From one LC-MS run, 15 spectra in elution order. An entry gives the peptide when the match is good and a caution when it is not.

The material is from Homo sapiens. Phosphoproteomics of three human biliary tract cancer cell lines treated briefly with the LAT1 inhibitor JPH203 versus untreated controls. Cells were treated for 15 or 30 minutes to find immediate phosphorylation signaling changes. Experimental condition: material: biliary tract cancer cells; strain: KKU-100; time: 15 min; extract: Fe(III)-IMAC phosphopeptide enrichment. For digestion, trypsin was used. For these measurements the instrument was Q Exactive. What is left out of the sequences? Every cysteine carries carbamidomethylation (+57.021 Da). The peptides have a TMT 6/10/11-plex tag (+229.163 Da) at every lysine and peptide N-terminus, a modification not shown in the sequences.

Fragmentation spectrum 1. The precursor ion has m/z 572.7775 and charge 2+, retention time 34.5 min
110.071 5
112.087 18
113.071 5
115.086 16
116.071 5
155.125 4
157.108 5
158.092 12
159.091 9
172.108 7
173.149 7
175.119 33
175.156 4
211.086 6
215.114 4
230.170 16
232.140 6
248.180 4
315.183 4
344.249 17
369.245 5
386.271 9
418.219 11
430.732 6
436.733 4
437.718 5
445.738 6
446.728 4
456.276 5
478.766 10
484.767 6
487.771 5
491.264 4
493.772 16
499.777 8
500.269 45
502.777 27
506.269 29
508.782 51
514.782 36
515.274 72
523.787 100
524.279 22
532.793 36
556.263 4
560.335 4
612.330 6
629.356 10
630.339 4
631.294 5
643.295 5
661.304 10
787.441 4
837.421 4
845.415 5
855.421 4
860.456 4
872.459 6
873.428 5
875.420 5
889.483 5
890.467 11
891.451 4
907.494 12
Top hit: RSSS[+79.9663]WGR (95%)
Share of listed intensity explained: 32%
Peak annotations:
m/z 112.087: immonium R-NH3
m/z 157.108: y(1)-H2O
m/z 158.092: y(1)-NH3
m/z 159.091: immonium W
m/z 175.119: y(1)
m/z 215.114: y(2)-NH3
m/z 230.170: intact tag
m/z 232.140: y(2)
m/z 315.183: b(4)-H3PO4²⁺
m/z 386.271: b(1)
m/z 418.219: y(3)
m/z 436.733: b(6)-H3PO4²⁺
m/z 456.276: b(2)-NH3
m/z 523.787: p-H3PO4²⁺
m/z 560.335: b(3)
m/z 629.356: b(4)-H3PO4
m/z 661.304: y(6)-H3PO4
m/z 872.459: b(6)-H3PO4

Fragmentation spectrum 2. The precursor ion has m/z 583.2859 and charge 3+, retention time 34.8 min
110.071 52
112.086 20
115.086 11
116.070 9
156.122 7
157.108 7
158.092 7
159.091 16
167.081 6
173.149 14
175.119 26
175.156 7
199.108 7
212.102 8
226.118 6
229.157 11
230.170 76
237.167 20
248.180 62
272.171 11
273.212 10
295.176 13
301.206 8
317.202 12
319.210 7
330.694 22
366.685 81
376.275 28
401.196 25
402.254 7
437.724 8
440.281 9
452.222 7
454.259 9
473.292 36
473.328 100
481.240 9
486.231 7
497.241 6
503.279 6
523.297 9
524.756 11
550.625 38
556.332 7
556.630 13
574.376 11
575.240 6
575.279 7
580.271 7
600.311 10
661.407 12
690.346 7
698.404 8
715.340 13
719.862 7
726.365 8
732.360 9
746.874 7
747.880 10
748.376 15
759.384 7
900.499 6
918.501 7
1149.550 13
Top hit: ARCDS[+79.9663]TSSTPK (90%)
Share of listed intensity explained: 47%
Species: Homo sapiens
Peak annotations:
m/z 112.086: immonium R-NH3
m/z 229.157: b(2)²⁺
m/z 230.170: intact tag
m/z 237.167: y(2)²⁺
m/z 273.212: a(1)
m/z 301.206: b(1)
m/z 366.685: b(4)²⁺
m/z 376.275: y(1)
m/z 401.196: b(5)-H3PO4²⁺
m/z 440.281: b(2)-NH3
m/z 473.328: y(2)
m/z 550.625: p-H3PO4³⁺
m/z 574.376: y(3)
m/z 600.311: b(3)-NH3
m/z 661.407: y(4)
m/z 715.340: b(4)-NH3
m/z 732.360: b(4)
m/z 918.501: y(7)-H3PO4

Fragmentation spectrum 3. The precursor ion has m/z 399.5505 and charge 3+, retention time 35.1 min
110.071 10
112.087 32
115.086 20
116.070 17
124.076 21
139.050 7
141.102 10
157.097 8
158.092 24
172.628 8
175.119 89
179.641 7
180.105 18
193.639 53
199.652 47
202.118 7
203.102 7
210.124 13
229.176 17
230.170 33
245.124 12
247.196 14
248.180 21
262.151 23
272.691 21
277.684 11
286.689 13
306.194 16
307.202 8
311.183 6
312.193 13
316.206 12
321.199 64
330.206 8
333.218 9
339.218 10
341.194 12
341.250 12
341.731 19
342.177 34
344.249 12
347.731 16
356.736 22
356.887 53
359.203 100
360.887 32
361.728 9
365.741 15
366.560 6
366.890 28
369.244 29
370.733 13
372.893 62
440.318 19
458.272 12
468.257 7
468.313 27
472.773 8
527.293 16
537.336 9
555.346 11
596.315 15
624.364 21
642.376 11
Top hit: RVSS[+79.9663]VPSR (95%)
Share of listed intensity explained: 47%
Species: Homo sapiens
Peak annotations:
m/z 112.087: immonium R-NH3
m/z 158.092: y(1)-NH3
m/z 175.119: y(1)
m/z 180.105: y(3)²⁺
m/z 193.639: b(1)²⁺
m/z 230.170: intact tag
m/z 245.124: y(2)-NH3
m/z 262.151: y(2)
m/z 277.684: b(3)-H2O²⁺
m/z 286.689: b(3)²⁺
m/z 321.199: b(4)-H3PO4²⁺
m/z 341.194: y(3)-H2O
m/z 342.177: y(3)-NH3
m/z 359.203: y(3)
m/z 366.890: p-H3PO4³⁺
m/z 370.733: b(5)-H3PO4²⁺
m/z 458.272: y(4)
m/z 468.313: b(2)-NH3
m/z 527.293: y(5)-H3PO4
m/z 555.346: b(3)-NH3

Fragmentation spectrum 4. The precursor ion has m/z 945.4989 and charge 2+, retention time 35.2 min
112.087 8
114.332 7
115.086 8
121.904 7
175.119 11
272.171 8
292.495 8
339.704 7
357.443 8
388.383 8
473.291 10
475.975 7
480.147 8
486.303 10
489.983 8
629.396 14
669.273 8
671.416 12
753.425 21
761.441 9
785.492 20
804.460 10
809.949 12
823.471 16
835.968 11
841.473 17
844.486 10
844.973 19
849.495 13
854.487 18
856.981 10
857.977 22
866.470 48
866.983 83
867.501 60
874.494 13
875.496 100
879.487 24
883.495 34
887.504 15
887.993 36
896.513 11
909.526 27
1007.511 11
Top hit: ERRPDS[+79.9663]PTRPTLR (85%) / ERRPDSPT[+79.9663]RPTLR (5%)
Share of listed intensity explained: 23%
Species: Homo sapiens
Peak annotations for the leading candidate:
m/z 112.087: immonium R-NH3
m/z 175.119: y(1)
m/z 486.303: y(4)
m/z 671.416: b(3)
m/z 823.471: y(7)-NH3
m/z 866.470: b(5)-NH3
m/z 883.495: b(5)
m/z 896.513: p-H3PO4²⁺
m/z 909.526: y(8)-H3PO4
m/z 1007.511: y(8)

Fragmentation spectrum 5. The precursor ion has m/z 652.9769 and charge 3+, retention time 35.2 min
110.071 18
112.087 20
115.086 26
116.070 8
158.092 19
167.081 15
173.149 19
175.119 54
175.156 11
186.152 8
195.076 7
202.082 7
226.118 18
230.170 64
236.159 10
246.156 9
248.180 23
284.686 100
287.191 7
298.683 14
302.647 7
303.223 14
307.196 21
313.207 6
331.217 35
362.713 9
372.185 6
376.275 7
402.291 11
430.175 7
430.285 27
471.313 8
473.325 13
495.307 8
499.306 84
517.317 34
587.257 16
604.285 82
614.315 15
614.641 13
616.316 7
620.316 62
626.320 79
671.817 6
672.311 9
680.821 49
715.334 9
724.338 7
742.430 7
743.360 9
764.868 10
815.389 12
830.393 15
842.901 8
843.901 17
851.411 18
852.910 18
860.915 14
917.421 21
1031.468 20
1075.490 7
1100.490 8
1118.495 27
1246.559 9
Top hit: TVS[+79.9663]PQSNSSRPTCAR (90%)
Share of listed intensity explained: 55%
Species: Homo sapiens
Peak annotations:
m/z 112.087: immonium R-NH3
m/z 158.092: y(1)-NH3
m/z 175.119: y(1)
m/z 202.082: SN internal
m/z 226.118: PQ internal
m/z 230.170: intact tag
m/z 246.156: y(2)
m/z 302.647: y(5)²⁺
m/z 303.223: a(1)
m/z 331.217: b(1)
m/z 372.185: y(6)-NH3²⁺
m/z 402.291: a(2)
m/z 430.175: PTCA internal
m/z 430.285: b(2)
m/z 499.306: b(3)-H3PO4
m/z 587.257: y(5)-NH3
m/z 604.285: y(5)
m/z 620.316: p-H3PO4³⁺
m/z 671.817: y(12)-H2O²⁺
m/z 672.311: y(12)-NH3²⁺
m/z 680.821: y(12)²⁺
m/z 715.334: y(13)-H3PO4²⁺
m/z 743.360: y(6)-NH3
m/z 764.868: y(14)-H3PO4²⁺
m/z 830.393: y(7)-NH3
m/z 917.421: y(8)-NH3
m/z 1031.468: y(9)-NH3
m/z 1118.495: y(10)-NH3
m/z 1246.559: y(11)-NH3

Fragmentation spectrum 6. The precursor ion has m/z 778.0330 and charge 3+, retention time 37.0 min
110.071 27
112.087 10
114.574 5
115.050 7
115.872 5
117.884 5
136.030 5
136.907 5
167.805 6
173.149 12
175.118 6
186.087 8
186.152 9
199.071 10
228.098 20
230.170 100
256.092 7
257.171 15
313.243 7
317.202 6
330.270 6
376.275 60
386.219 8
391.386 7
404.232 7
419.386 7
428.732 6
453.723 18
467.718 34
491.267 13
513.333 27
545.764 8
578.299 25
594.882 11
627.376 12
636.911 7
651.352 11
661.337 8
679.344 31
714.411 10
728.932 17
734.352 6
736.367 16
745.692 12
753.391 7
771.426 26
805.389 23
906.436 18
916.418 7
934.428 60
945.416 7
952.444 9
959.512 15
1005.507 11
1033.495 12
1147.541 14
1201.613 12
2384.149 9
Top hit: SSSSTGS[+79.9663]EVGGQSTGSNHK (99%)
Share of listed intensity explained: 63%
Species: Homo sapiens
Peak annotations:
m/z 110.071: immonium H
m/z 115.050: GG internal
m/z 186.087: GQ internal
m/z 230.170: intact tag
m/z 257.171: y(2)²⁺
m/z 317.202: b(1)
m/z 376.275: y(1)
m/z 386.219: y(5)²⁺
m/z 404.232: b(2)
m/z 491.267: b(3)
m/z 513.333: y(2)
m/z 578.299: b(4)
m/z 627.376: y(3)
m/z 651.352: a(5)
m/z 661.337: b(5)-H2O
m/z 679.344: b(5)
m/z 714.411: y(4)
m/z 736.367: b(6)
m/z 771.426: y(5)
m/z 805.389: b(7)-H3PO4
m/z 934.428: b(8)-H3PO4
m/z 959.512: y(7)
m/z 1033.495: b(9)-H3PO4
m/z 1147.541: b(11)-H3PO4
m/z 1201.613: y(10)

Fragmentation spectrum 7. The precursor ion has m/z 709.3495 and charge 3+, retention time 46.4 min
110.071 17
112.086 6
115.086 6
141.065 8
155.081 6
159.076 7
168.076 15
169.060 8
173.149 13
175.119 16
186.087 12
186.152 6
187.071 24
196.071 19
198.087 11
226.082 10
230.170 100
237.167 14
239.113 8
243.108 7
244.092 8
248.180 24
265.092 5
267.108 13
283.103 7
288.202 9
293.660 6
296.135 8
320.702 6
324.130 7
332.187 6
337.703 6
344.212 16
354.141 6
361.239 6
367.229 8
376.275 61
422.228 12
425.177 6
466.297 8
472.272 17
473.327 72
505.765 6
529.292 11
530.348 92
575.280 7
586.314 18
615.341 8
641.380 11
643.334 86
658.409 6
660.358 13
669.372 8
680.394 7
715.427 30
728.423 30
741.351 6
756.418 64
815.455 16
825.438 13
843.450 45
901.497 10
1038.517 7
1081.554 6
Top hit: NQGGGLSSS[+79.9663]GAGEGQGPK (80%) / NQGGGLSS[+79.9663]SGAGEGQGPK (15%)
Species: Homo sapiens
Peak annotations for the leading candidate:
m/z 155.081: GP internal
m/z 159.076: GE-CO internal
m/z 169.060: GE-H2O internal
m/z 186.087: QG internal
m/z 187.071: GE internal
m/z 226.082: GEG-H2O internal
m/z 230.170: intact tag
m/z 237.167: y(2)²⁺
m/z 243.108: QGG internal
m/z 244.092: GEG internal
m/z 344.212: b(1)
m/z 376.275: y(1)
m/z 472.272: b(2)
m/z 473.327: y(2)
m/z 529.292: b(3)
m/z 530.348: y(3)
m/z 586.314: b(4)
m/z 615.341: a(5)
m/z 641.380: y(4)-NH3
m/z 643.334: b(5)
m/z 658.409: y(4)
m/z 715.427: y(5)
m/z 728.423: a(6)
m/z 756.418: b(6)
m/z 815.455: a(7)
m/z 825.438: b(7)-H2O
m/z 843.450: b(7)
m/z 901.497: y(7)

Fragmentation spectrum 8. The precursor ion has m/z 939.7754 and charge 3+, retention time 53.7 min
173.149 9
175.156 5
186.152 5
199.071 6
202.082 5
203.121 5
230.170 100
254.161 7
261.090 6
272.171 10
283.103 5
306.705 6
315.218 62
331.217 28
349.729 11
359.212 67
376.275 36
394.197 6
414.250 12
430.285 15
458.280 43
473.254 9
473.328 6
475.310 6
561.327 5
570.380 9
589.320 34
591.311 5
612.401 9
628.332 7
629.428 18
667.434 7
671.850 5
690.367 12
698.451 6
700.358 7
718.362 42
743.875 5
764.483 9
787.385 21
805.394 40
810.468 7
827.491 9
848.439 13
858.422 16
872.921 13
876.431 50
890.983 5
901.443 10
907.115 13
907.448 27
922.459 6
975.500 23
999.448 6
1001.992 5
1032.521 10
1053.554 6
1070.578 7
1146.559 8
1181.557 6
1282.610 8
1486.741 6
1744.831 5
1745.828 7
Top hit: EVMESAVGNSSGSGQNEES[+79.9663]PRK (99%)
Share of listed intensity explained: 84%
Species: Homo sapiens
Peak annotations:
m/z 202.082: NS internal
m/z 230.170: intact tag
m/z 254.161: PR internal
m/z 261.090: ME internal
m/z 306.705: y(3)-NH3²⁺
m/z 315.218: y(3)²⁺
m/z 331.217: a(1)
m/z 349.729: y(4)-H3PO4²⁺
m/z 359.212: b(1)
m/z 376.275: y(1)
m/z 414.250: y(5)-H3PO4²⁺
m/z 430.285: a(2)
m/z 458.280: b(2)
m/z 561.327: a(3)
m/z 589.320: b(3)
m/z 612.401: y(3)-NH3
m/z 628.332: y(9)-H3PO4²⁺
m/z 629.428: y(3)
m/z 671.850: y(10)-H3PO4²⁺
m/z 690.367: a(4)
m/z 698.451: y(4)-H3PO4
m/z 700.358: b(4)-H2O
m/z 718.362: b(4)
m/z 743.875: y(12)-H3PO4²⁺
m/z 787.385: b(5)-H2O
m/z 805.394: b(5)
m/z 827.491: y(5)-H3PO4
m/z 848.439: a(6)
m/z 858.422: b(6)-H2O
m/z 872.921: y(15)-H3PO4²⁺
m/z 876.431: b(6)
m/z 907.115: p-H3PO4³⁺
m/z 907.448: p-H3PO4³⁺ 13C
m/z 922.459: y(16)-H3PO4²⁺
m/z 975.500: b(7)
m/z 1032.521: b(8)
m/z 1070.578: y(7)-H3PO4
m/z 1146.559: b(9)
m/z 1486.741: y(12)-H3PO4
m/z 1744.831: y(15)-H3PO4
m/z 1745.828: y(15)-H3PO4 13C

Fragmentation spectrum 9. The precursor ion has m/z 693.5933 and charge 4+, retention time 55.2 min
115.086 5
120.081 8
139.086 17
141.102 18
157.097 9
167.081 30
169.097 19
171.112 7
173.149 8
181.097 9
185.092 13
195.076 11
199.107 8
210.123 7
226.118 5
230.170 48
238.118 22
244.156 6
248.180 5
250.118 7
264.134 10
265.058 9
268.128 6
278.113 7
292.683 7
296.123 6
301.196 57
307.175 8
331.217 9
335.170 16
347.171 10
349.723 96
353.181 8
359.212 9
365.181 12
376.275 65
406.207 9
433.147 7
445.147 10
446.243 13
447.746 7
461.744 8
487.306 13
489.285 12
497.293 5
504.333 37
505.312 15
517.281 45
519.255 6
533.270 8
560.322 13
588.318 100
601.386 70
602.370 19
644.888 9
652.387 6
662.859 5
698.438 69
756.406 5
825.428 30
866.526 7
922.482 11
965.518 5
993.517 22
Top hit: ESAAPAS[+79.9663]PAPS[+79.9663]PAPSPTPAPPQK (55%) / ESAAPAS[+79.9663]PAPSPAPS[+79.9663]PTPAPPQK (30%) / ESAAPAS[+79.9663]PAPSPAPSPT[+79.9663]PAPPQK (10%)
Species: Homo sapiens
Peak annotations for the leading candidate:
m/z 141.102: AP-CO internal
m/z 157.097: PS-CO internal
m/z 167.081: PS-H2O internal
m/z 169.097: AP internal
m/z 171.112: PT-CO internal
m/z 181.097: PT-H2O internal
m/z 185.092: PS internal
m/z 199.107: PT internal
m/z 226.118: PQ internal
m/z 230.170: intact tag
m/z 244.156: y(2)-NH3²⁺
m/z 265.058: S[+79.9663]P internal
m/z 292.683: y(3)-NH3²⁺
m/z 301.196: y(3)²⁺
m/z 331.217: a(1)
m/z 349.723: y(4)²⁺
m/z 353.181: PAPS internal
m/z 359.212: b(1)
m/z 376.275: y(1)
m/z 433.147: PAS[+79.9663]P internal
m/z 446.243: b(2)
m/z 487.306: y(2)-NH3
m/z 489.285: a(3)
m/z 504.333: y(2)
m/z 517.281: b(3)
m/z 560.322: a(4)
m/z 588.318: b(4)
m/z 601.386: y(3)
m/z 698.438: y(4)
m/z 756.406: b(6)
m/z 825.428: b(7)-H3PO4
m/z 866.526: y(6)
m/z 922.482: b(8)-H3PO4
m/z 993.517: b(9)-H3PO4

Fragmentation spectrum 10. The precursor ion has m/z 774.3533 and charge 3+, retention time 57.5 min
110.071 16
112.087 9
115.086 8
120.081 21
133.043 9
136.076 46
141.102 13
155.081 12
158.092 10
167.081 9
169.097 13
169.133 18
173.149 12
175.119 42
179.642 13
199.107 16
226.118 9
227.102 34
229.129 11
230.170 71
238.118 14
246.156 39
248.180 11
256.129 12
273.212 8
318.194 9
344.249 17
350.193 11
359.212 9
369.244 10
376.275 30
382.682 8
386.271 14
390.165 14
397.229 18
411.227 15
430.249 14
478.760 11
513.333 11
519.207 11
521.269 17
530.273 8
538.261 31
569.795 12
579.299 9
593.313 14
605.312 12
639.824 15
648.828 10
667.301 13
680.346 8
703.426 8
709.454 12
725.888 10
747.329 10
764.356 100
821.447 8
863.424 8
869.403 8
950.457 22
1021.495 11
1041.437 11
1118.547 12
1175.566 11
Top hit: RPM[+15.9949]S[+79.9663]GEYGPASVPEYEAR (75%) / RPM[+15.9949]SGEY[+79.9663]GPASVPEYEAR (25%)
Species: Homo sapiens
Peak annotations for the leading candidate:
m/z 112.087: immonium R-NH3
m/z 136.076: immonium Y
m/z 158.092: y(1)-NH3
m/z 175.119: y(1)
m/z 226.118: GPA internal
m/z 229.129: y(2)-NH3
m/z 230.170: intact tag
m/z 238.118: PAS-H2O internal
m/z 246.156: y(2)
m/z 256.129: PAS internal
m/z 350.193: b(4)-H3PO4²⁺
m/z 382.682: y(6)²⁺
m/z 386.271: b(1)
m/z 390.165: PEY internal
m/z 519.207: PEYE internal
m/z 538.261: y(4)
m/z 667.301: y(5)
m/z 747.329: y(6)-NH3
m/z 764.356: y(6)
m/z 863.424: y(7)
m/z 950.457: y(8)
m/z 1021.495: y(9)
m/z 1118.547: y(10)
m/z 1175.566: y(11)

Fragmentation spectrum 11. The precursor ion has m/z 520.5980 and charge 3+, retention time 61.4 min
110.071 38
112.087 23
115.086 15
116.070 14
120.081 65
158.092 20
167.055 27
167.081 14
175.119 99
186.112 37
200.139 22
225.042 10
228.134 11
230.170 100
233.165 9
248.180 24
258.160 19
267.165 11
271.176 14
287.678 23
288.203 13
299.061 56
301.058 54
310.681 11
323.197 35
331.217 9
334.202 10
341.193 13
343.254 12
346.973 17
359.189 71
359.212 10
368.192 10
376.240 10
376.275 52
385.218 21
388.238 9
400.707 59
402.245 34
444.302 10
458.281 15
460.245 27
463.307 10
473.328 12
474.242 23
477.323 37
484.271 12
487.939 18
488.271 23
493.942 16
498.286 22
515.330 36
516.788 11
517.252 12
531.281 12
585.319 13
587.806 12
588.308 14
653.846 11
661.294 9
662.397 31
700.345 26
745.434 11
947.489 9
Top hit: ERSDT[+79.9663]FINLR (99%)
Share of listed intensity explained: 53%
Species: Homo sapiens
Peak annotations:
m/z 112.087: immonium R-NH3
m/z 120.081: immonium F
m/z 158.092: y(1)-NH3
m/z 175.119: y(1)
m/z 200.139: IN-CO internal
m/z 228.134: IN internal
m/z 230.170: intact tag
m/z 258.160: b(2)²⁺
m/z 271.176: y(2)-NH3
m/z 288.203: y(2)
m/z 331.217: a(1)
m/z 359.189: b(4)²⁺
m/z 359.212: b(1)
m/z 385.218: y(3)-NH3
m/z 400.707: b(5)-H3PO4²⁺
m/z 402.245: y(3)
m/z 474.242: b(6)-H3PO4²⁺
m/z 487.939: p-H3PO4³⁺
m/z 488.271: p-H3PO4³⁺ 13C
m/z 498.286: b(2)-NH3
m/z 515.330: y(4)
m/z 585.319: b(3)-NH3
m/z 587.806: b(8)-H3PO4²⁺
m/z 588.308: b(8)-H3PO4²⁺ 13C
m/z 662.397: y(5)
m/z 700.345: b(4)-NH3
m/z 745.434: y(6)-H3PO4

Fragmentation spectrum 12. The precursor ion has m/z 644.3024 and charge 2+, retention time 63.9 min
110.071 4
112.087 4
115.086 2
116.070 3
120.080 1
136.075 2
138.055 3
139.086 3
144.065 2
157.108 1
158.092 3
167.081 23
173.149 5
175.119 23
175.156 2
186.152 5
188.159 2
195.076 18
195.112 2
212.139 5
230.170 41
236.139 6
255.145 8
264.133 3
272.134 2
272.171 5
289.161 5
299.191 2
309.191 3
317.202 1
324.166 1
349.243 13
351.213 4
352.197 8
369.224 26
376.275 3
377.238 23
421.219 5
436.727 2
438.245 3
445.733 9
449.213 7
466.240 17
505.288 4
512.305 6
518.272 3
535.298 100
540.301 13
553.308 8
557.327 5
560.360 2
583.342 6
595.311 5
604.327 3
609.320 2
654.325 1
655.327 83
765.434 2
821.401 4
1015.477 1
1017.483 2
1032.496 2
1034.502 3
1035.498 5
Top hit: FYDPS[+79.9663]PPR (99%)
Share of listed intensity explained: 67%
Species: Homo sapiens
Peak annotations:
m/z 112.087: immonium R-NH3
m/z 120.080: immonium F
m/z 136.075: immonium Y
m/z 157.108: y(1)-H2O
m/z 158.092: y(1)-NH3
m/z 175.119: y(1)
m/z 195.112: PP internal
m/z 230.170: intact tag
m/z 255.145: y(2)-NH3
m/z 272.171: y(2)
m/z 349.243: a(1)
m/z 351.213: y(3)-H2O
m/z 352.197: y(3)-NH3
m/z 369.224: y(3)
m/z 377.238: b(1)
m/z 438.245: y(4)-H3PO4
m/z 512.305: a(2)
m/z 535.298: y(5)-H3PO4
m/z 540.301: b(2)
m/z 595.311: p-H3PO4²⁺
m/z 655.327: b(3)
m/z 821.401: b(5)-H3PO4

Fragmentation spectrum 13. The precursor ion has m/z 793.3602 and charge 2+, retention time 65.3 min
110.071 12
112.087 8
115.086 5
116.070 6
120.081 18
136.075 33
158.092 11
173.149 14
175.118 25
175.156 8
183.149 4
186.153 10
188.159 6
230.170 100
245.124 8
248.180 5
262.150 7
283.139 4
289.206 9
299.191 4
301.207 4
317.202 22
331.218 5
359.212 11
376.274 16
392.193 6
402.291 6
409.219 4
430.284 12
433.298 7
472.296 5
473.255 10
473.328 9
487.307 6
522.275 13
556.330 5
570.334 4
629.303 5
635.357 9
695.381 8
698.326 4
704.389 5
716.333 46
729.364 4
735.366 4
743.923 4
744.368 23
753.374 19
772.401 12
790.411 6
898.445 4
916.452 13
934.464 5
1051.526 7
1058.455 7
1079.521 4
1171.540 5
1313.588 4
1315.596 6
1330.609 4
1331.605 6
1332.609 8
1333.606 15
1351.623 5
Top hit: SLGS[+79.9663]TDSGYFSR (80%) / SLGST[+79.9663]DSGYFSR (15%)
Species: Homo sapiens
Peak annotations for the leading candidate:
m/z 112.087: immonium R-NH3
m/z 120.081: immonium F
m/z 136.075: immonium Y
m/z 158.092: y(1)-NH3
m/z 175.118: y(1)
m/z 230.170: intact tag
m/z 245.124: y(2)-NH3
m/z 262.150: y(2)
m/z 289.206: a(1)
m/z 317.202: b(1)
m/z 392.193: y(3)-NH3
m/z 402.291: a(2)
m/z 409.219: y(3)
m/z 430.284: b(2)
m/z 487.307: b(3)
m/z 556.330: b(4)-H3PO4
m/z 629.303: y(5)
m/z 698.326: y(6)-H2O
m/z 716.333: y(6)
m/z 744.368: p-H3PO4²⁺
m/z 772.401: b(6)-H3PO4
m/z 916.452: b(8)-H3PO4
m/z 1058.455: y(10)-H3PO4
m/z 1079.521: b(9)-H3PO4
m/z 1171.540: y(11)-H3PO4

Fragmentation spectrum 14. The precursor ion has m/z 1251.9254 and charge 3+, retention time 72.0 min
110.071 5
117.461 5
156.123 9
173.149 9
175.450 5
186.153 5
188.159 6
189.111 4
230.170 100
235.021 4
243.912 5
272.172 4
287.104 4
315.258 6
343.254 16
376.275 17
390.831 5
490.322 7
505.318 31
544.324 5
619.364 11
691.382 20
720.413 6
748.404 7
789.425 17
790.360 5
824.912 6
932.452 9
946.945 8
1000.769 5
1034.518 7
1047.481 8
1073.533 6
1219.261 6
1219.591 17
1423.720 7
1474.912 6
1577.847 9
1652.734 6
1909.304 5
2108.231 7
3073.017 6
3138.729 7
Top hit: LFEES[+79.9663]DDKEDEDADGKEVEDADEK (99%)
Share of listed intensity explained: 69%
Species: Homo sapiens
Peak annotations:
m/z 230.170: intact tag
m/z 315.258: a(1)
m/z 343.254: b(1)
m/z 376.275: y(1)
m/z 490.322: b(2)
m/z 505.318: y(2)
m/z 619.364: b(3)
m/z 691.382: y(4)
m/z 720.413: a(4)
m/z 748.404: b(4)
m/z 789.425: y(10)²⁺
m/z 824.912: b(10)-H3PO4²⁺
m/z 932.452: b(6)-H3PO4
m/z 946.945: b(12)-H3PO4²⁺
m/z 1034.518: y(7)
m/z 1047.481: b(7)-H3PO4
m/z 1219.261: p-H3PO4³⁺
m/z 1219.591: p-H3PO4³⁺ 13C
m/z 1577.847: y(10)

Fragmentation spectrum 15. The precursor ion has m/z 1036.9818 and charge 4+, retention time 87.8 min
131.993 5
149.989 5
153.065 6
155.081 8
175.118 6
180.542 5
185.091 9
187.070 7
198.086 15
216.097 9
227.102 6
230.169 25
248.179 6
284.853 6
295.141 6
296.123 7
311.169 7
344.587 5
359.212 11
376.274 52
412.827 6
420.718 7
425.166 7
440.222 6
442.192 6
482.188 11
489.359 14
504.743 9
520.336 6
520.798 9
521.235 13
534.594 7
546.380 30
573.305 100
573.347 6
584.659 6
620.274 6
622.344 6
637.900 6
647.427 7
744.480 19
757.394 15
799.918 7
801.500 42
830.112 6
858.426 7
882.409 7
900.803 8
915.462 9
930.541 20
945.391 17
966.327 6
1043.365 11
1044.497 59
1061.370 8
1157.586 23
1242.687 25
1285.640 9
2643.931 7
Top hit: EVDPSTGELQS[+79.9663]LQMPES[+79.9663]EGPSSLDPSQEGPTGLK (20%) / EVDPSTGELQS[+79.9663]LQMPESEGPS[+79.9663]SLDPSQEGPTGLK (15%) / EVDPSTGELQS[+79.9663]LQMPESEGPSS[+79.9663]LDPSQEGPTGLK (15%) / EVDPSTGELQSLQMPES[+79.9663]EGPS[+79.9663]SLDPSQEGPTGLK (10%)
Peak annotations for the leading candidate:
m/z 155.081: GP internal
m/z 185.091: PS internal
m/z 187.070: GE internal
m/z 198.086: SQ-H2O internal
m/z 216.097: SQ internal
m/z 227.102: PE internal
m/z 230.169: intact tag
m/z 359.212: b(1)
m/z 376.274: y(1)
m/z 442.192: PSQE internal
m/z 489.359: y(2)
m/z 520.798: y(8)-H2O²⁺
m/z 546.380: y(3)
m/z 573.305: b(3)
m/z 647.427: y(4)
m/z 744.480: y(5)
m/z 757.394: b(5)
m/z 801.500: y(6)
m/z 915.462: b(7)
m/z 930.541: y(7)
m/z 1044.497: b(8)
m/z 1157.586: b(9)
m/z 1242.687: y(10)
m/z 1285.640: b(10)